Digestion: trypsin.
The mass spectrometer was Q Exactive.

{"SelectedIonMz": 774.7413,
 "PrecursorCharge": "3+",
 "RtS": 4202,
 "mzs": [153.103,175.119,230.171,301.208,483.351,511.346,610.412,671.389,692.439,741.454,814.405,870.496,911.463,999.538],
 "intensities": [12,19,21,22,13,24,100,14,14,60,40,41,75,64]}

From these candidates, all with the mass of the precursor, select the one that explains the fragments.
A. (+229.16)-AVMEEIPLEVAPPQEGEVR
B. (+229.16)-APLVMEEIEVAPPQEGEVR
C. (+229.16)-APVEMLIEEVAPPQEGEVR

B, i.e. (+229.16)-APLVMEEIEVAPPQEGEVR. b and y ions that find a matching peak: 5 for A, 9 for B and 5 for C.

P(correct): 99%
Assignments:
| m/z | ion |
|---|---|
| 175.119 | y1 |
| 230.171 | cleaved tag |
| 301.208 | b1 |
| 483.351 | a3 |
| 511.346 | b3 |
| 610.412 | b4 |
| 741.454 | b5 |
| 814.405 | y7 |
| 870.496 | b6 |
| 911.463 | y8 |
| 999.538 | b7 |